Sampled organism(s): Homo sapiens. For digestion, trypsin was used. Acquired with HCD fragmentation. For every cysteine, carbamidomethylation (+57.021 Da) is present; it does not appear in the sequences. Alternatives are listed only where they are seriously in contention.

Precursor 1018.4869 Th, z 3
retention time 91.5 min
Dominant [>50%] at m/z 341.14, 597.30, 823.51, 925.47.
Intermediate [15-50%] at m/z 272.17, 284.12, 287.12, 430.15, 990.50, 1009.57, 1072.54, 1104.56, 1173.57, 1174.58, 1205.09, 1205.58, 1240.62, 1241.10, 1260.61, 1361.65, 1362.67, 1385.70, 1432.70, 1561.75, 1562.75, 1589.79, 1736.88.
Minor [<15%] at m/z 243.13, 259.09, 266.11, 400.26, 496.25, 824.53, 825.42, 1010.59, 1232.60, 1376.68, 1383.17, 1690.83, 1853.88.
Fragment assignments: {"y7": 823.51, "b4-H2O": 341.14, "y16^2": 925.47, "y9": 1009.57, "y22^2": 1240.62, "b3-H2O": 284.12, "y2": 272.17, "y15": 1736.88, "y12": 1385.70, "y14": 1589.79, "y21^2": 1205.09, "y25^2": 1376.68, "y3": 400.26, "int EI": 243.13}
Best candidate: [Acetyl]-ASTGSQASDIDEIFGFFNDGEPPTKKPR
Confidence: strong
PTMs: acetylation on the N-terminus; Theoretical neutral mass: 3052.4414 Da; Species: Homo sapiens; Neutral mass: 3052.439 Da; Order not fixed by the main ion series: A1-T3, G4-Q6, S8-E12, G15-F16, F17-D19, G20-E21, P22-K25, P27-R28